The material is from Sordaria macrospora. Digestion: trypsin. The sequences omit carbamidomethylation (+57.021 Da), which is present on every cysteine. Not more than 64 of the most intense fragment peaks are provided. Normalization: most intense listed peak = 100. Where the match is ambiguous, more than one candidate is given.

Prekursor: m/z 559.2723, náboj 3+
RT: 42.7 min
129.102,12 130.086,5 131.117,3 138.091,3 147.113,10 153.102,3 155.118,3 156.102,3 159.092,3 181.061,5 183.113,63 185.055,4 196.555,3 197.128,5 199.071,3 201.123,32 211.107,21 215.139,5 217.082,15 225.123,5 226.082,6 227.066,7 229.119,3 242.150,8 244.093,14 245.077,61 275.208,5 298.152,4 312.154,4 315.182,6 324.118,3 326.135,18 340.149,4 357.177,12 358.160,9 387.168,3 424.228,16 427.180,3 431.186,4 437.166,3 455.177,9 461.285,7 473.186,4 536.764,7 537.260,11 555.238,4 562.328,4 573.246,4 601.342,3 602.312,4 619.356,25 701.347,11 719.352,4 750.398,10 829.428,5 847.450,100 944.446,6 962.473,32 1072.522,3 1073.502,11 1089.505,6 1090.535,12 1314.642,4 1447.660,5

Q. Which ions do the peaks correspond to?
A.
mz,ion
847.450,y7
245.077,internal DE
962.473,y8
201.123,a2
619.356,y5
211.107,b2-H2O
326.135,b3-H2O
424.228,y7 2+
217.082,internal DE-CO
244.093,internal QD
129.102,y1-H2O
1090.535,y9
357.177,internal IQD
701.347,internal PMGTWK
537.260,y9-NH3 2+
1073.502,y9-NH3
147.113,y1
750.398,y6
455.177,b4-H2O
358.160,internal DEI
242.150,internal IQ
461.285,y3
227.066,internal DE-H2O
536.764,y9-H2O 2+
315.182,internal WK
829.428,y7-H2O
130.086,y1-NH3
275.208,y2
473.186,b4
340.149,internal DEI-H2O
573.246,internal PMGTW
1314.642,y11-H2O
602.312,y10 2+
562.328,y4
159.092,imm W
601.342,y5-H2O
1072.522,y9-H2O
229.119,b2
387.168,internal PMGT

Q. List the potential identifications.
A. EVDEIQDPMGTWKK
Match confidence: firm, 99%
Other possibilities: none found

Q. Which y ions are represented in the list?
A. y1, y2, y3, y4, y5, y6, y7, y8, y9 and y10.

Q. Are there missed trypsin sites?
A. 1, after K13.

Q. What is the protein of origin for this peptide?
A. 5-oxoprolinase (SMACR_03136, A0A8S8ZXX1), residues 1338 to 1351.

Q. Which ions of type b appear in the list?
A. b2 and b4.